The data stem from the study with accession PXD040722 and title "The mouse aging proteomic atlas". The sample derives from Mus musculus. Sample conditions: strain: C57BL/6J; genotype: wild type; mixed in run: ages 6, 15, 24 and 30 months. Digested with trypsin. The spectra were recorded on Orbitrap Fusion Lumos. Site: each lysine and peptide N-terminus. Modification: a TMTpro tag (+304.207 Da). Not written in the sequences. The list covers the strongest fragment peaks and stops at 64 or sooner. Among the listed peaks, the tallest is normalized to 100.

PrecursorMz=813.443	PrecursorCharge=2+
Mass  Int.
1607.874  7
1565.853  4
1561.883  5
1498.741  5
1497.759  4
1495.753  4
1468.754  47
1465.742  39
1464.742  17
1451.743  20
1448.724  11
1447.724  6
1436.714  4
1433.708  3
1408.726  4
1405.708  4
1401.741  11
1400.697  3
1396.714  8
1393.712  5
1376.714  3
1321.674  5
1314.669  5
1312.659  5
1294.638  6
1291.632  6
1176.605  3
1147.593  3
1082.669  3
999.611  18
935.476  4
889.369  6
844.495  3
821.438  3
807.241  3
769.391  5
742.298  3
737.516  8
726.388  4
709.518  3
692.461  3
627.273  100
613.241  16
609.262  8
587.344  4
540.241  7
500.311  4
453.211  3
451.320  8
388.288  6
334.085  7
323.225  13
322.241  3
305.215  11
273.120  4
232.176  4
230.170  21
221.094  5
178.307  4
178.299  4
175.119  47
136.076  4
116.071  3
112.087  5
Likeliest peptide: KFDSSYDR [99%]
Mods: only the fixed ones
Molecular formula: C60[13C]14H114N14[15N]4O22
Monoisotopic mass: 1624.8706 Da
Intensity explained: 39%
Bond coverage: 6 of 7
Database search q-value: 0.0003
Observed mass: 1624.871 Da
Residues whose order the peaks leave open: Y6-D7
Matched peaks: [(112.087, "imm(R-NH3)"), (136.076, "imm(Y)"), (175.119, "y1"), (273.120, "y2-NH3"), (305.215, "intact tag"), (453.211, "y3"), (540.241, "y4"), (587.344, "b5^2"), (609.262, "y5-H2O"), (627.273, "y5"), (709.518, "a1"), (726.388, "b7^2"), (737.516, "b1"), (742.298, "y6"), (889.369, "y7"), (999.611, "b3")]